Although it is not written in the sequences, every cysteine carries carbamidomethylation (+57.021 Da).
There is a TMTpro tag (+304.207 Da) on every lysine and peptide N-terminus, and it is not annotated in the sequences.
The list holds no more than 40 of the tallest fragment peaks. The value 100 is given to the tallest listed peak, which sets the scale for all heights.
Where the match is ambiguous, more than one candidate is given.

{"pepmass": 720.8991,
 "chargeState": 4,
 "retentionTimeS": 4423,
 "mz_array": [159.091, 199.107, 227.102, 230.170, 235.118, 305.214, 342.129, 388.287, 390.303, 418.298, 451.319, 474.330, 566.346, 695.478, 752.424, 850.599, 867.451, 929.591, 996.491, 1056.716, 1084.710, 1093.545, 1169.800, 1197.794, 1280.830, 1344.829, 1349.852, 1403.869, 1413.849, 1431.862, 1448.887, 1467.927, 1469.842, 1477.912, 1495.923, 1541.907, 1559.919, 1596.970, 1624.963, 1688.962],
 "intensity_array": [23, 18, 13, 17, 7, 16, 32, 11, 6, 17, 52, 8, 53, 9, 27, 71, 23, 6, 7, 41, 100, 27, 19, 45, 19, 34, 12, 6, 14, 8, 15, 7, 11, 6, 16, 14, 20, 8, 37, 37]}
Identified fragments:
- 451.319: y1
- 566.346: y2
- 752.424: y3
- 867.451: y4
- 996.491: y5
- 1093.545: y6
- 418.298: b1
- 850.599: b2
- 474.330: b3^2
- 1084.710: b4
- 1197.794: b5
- 1344.829: b6
- 1431.862: b7
- 1559.919: b8
- 1688.962: b9
- 1280.830: b6-CH4SO
- 1413.849: b7-H2O
- 1495.923: b8-CH4SO
- 1541.907: b8-H2O
- 1624.963: b9-CH4SO
- 390.303: a1
- 1056.716: a4
- 1169.800: a5
- 1403.869: a7
- 199.107: internal PE-CO
- 227.102: internal PE
- 235.118: internal PH
- 342.129: internal PED
- 159.091: W immonium
- 305.214: intact tag
Top hit: IKPHLM[+15.9949]SQEVPEDWDK
Match probability: 0.99
PTMs: oxidation on M6; Precursor error: -0.0 ppm; Matched intensity: 89%; Cleavages seen: 15 of 15; Protein's organism: Mus musculus; Order taken from the database: none

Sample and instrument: The sample derives from Mus musculus. Recorded for this sample: material: chondrocytes; extract: total protein (unenriched); fraction: 09. The proteins underwent trypsin digestion. Spectrometer: Orbitrap Fusion Lumos.